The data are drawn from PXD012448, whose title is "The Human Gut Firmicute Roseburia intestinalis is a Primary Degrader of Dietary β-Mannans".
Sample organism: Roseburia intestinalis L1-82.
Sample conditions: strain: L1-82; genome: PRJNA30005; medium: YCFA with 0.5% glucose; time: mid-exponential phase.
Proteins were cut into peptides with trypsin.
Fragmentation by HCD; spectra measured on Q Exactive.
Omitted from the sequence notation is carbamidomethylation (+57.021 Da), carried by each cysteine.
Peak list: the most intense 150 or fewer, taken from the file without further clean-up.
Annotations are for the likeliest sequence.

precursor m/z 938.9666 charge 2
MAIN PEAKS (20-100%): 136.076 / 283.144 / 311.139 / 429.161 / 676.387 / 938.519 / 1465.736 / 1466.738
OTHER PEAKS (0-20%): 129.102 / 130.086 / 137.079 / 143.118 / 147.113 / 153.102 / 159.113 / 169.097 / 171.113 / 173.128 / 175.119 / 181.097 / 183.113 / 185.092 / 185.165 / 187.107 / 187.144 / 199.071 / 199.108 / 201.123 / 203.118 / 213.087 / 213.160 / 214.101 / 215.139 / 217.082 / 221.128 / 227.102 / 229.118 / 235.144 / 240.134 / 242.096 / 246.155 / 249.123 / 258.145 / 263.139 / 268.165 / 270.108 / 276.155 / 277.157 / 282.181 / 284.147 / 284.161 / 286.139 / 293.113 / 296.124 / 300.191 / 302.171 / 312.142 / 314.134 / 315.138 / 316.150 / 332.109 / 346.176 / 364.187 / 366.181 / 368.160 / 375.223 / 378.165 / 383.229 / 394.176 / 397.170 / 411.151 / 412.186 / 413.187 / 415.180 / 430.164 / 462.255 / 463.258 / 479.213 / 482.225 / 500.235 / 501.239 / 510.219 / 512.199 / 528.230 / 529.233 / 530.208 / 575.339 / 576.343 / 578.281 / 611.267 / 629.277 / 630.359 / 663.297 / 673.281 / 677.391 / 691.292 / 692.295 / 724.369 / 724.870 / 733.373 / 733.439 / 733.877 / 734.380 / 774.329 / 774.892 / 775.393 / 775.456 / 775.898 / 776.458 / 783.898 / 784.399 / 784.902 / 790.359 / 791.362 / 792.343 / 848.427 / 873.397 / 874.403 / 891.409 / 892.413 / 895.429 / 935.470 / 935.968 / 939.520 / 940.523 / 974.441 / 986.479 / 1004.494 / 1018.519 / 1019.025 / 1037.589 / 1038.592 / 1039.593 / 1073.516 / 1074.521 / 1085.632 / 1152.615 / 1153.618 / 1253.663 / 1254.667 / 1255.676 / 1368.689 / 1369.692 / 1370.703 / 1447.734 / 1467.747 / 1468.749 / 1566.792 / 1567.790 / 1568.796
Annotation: 147.113 is y1+; 276.155 is y2+; 375.223 is y3+; 462.255 is y4+; 575.339 is y5+; 676.387 is y6+; 775.456 is y7+; 1037.589 is y9+; 1152.615 is y10+; 1253.663 is y11+; 1368.689 is y12+; 1465.736 is y13+; 733.373 is y13++; 1566.792 is y14+; 783.898 is y14++; 311.139 is b2+; 412.186 is b3+; 129.102 is y1-H2O+; 130.086 is y1-NH3+; 258.145 is y2-H2O+; 1447.734 is y13-H2O+; 724.369 is y13-H2O++; 774.892 is y14-H2O++; 848.427 is y15-H2O++; 394.176 is b3-H2O+; 283.144 is a2+; 159.113 is SV-CO internal; 169.097 is SV-H2O internal; 171.113 is TP-CO internal; 173.128 is VT-CO internal; 181.097 is TP-H2O internal; 183.113 is VT-H2O internal; 185.092 is PD-CO internal; 187.107 is SV internal; 187.144 is TL-CO internal; 199.071 is DT-H2O internal; 199.108 is TP internal; 201.123 is VT internal; 213.087 is PD internal; 215.139 is TL internal; 217.082 is DT internal; 221.128 is FT-CO internal; 229.118 is VE internal; 235.144 is VY-CO internal; 249.123 is FT internal; 263.139 is VY internal; 282.181 is LSV-H2O internal; 284.161 is TLS-H2O internal; 296.124 is TPD-H2O internal; 300.191 is LSV internal; 302.171 is TLS internal; 314.134 is TPD internal; 316.150 is TDV internal; 332.109 is DTD internal; 346.176 is FTP internal; 364.187 is YVT internal; 378.165 is DVY internal; 415.180 is TPDT internal; 429.161 is PDTD internal; 479.213 is TDVY internal; 528.230 is PDTDV internal; 691.292 is PDTDVY internal; 136.076 is imm. Y; 137.079 is imm. Y iso1; 277.157 is y2+ iso1; 284.147 is a2+ iso1; 312.142 is b2+ iso1; 315.138 is TPD internal iso1; 413.187 is b3+ iso1; 430.164 is PDTD internal iso1; 463.258 is y4+ iso1; 529.233 is PDTDV internal iso1; 576.343 is y5+ iso1; 677.391 is y6+ iso1; 692.295 is PDTDVY internal iso1; 724.870 is y13-H2O++ iso1; 733.877 is y13++ iso1; 734.380 is y13++ iso2; 775.393 is y14-H2O++ iso1; 775.898 is y14-H2O++ iso2; 776.458 is y7+ iso1; 784.399 is y14++ iso1; 784.902 is y14++ iso2; 1038.592 is y9+ iso1; 1039.593 is y9+ iso2; 1153.618 is y10+ iso1; 1254.667 is y11+ iso1; 1255.676 is y11+ iso2; 1369.692 is y12+ iso1; 1370.703 is y12+ iso2; 1466.738 is y13+ iso1; 1467.747 is y13+ iso2; 1468.749 is y13+ iso3; 1567.790 is y14+ iso1; 1568.796 is y14+ iso2
Assignment: YFTPDTDVYVTLSVEK (confidence 0.99)
Modified residues: none
Molecular formula: C87H129N17O29
Precursor mass error: +2.4 ppm
Explained intensity: 81%
Bond coverage: 13 of 15
Protein match: Ribosome hibernation promoting factor (raiA, C7G8P2)
Precursor neutral mass: 1875.919 Da